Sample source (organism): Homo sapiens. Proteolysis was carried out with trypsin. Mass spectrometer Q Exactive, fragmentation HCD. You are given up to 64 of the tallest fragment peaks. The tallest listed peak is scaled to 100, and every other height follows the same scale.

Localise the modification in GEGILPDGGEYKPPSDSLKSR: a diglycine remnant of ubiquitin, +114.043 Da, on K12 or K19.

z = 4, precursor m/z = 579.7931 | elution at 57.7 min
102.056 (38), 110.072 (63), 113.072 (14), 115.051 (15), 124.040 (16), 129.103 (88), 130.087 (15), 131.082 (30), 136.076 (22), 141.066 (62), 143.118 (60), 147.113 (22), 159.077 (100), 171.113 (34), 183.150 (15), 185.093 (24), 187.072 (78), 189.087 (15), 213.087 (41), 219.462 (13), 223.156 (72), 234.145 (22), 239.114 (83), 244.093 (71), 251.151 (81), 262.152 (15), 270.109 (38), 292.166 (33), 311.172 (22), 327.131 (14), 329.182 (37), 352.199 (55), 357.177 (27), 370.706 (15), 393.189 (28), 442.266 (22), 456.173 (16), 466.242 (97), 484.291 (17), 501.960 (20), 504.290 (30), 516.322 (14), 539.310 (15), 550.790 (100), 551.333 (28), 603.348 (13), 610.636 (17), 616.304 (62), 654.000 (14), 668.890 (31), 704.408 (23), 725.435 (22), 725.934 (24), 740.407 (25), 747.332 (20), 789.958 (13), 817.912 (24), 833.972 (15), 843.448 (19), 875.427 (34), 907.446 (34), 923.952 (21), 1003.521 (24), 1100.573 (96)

K19 is the modified position, so the peptide reads GEGILPDGGEYKPPSDSLK[+114.0429]SR. With the modification on K19 there is a fit to y3 at 504.290, y9 2+ at 550.790 and y9 at 1100.573; with it on K12 there is not.

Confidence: 99%
Identified fragments: 102.056 imm E; 136.076 imm Y; 159.077 a2; 187.072 b2; 244.093 b3; 262.152 y2; 270.109 internal-PDG; 327.131 internal-PDGG; 329.182 a4; 357.177 b4; 456.173 internal-PDGGE; 504.290 y3; 550.790 y9 2+; 616.304 y16 3+; 654.000 y17 3+; 704.408 y5; 817.912 y14 2+; 875.427 y15 2+; 923.952 y16 2+; 1003.521 y8; 1100.573 y9